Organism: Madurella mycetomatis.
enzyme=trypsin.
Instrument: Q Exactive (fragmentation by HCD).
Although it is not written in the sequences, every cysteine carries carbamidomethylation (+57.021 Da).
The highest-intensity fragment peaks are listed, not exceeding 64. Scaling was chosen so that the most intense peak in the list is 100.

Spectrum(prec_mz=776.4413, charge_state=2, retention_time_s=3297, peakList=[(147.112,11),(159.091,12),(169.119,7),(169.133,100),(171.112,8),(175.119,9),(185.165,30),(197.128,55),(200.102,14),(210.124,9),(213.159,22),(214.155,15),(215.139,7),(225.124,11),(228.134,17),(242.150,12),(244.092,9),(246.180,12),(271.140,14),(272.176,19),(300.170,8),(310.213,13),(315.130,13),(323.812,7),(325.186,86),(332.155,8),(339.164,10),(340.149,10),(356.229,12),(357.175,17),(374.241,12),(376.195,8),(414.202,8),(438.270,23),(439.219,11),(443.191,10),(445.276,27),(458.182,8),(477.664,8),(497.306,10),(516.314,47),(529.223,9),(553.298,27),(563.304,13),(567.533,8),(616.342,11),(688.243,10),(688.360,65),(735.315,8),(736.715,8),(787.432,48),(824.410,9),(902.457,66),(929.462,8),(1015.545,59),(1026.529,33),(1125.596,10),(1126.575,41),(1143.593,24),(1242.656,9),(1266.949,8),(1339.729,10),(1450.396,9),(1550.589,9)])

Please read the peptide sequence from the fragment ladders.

Precursor m/z = 776.4413, charge = 2+, neutral mass = 1550.868 Da.

Series: y; read from: C-terminus; start: water plus a proton (19.018):
y1 147.112: +128.094 = K
y2 246.180: +99.068 = V
y3 374.241: +128.061 = Q
y4 445.276: +71.035 = A
y5 516.314: +71.038 = A
y7 688.360: +172.046 = a gap consistent with D + G
y8 787.432: +99.072 = V
y9 902.457: +115.025 = D
y10 1015.545: +113.088 = L/I
y11 1143.593: +128.048 = Q
y12 1242.656: +99.063 = V
y13 1339.729: +97.073 = P
Delta mass, final y ion to intact peptide (MH+): 212.15 = a gap consistent with L/I + V

b ladder (N-terminus first), start = proton (1.007):
b2 213.159: +212.152 = a gap consistent with L/I + V
b3 310.213: +97.054 = P

That gives <gap 212.152>PVQLDV<gap 172.046>AAQVK; these steps do not settle the rest. Read L as L or I.

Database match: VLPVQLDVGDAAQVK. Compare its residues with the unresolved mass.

The gap of 212.152 is VL, calculated 212.152.
The gap of 172.046 is GD, calculated 172.048.
Calculated mass 1550.867 Da; observed 1550.868 Da.

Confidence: firm
Annotated peaks:
m/z 169.133: internal PV-CO
m/z 325.186: internal PVQ
m/z 902.457: y9
m/z 688.360: y7
m/z 1015.545: y10
m/z 197.128: internal PV
m/z 787.432: y8
m/z 516.314: y5
m/z 1126.575: y11-NH3
m/z 185.165: a2
m/z 445.276: y4
m/z 553.298: internal PVQLD
m/z 1143.593: y11
m/z 438.270: internal LPVQ
m/z 213.159: b2
m/z 357.175: internal QLD
m/z 228.134: internal VQ
m/z 214.155: internal QL-CO
m/z 200.102: internal AQ
m/z 271.140: internal AAQ
m/z 310.213: b3
m/z 315.130: internal GDAA
m/z 563.304: y11-H2O 2+
m/z 246.180: y2
m/z 374.241: y3
m/z 242.150: internal QL
m/z 356.229: y3-H2O
m/z 147.112: y1
m/z 1125.596: y11-H2O
m/z 1339.729: y13
m/z 244.092: internal GDA
m/z 1242.656: y12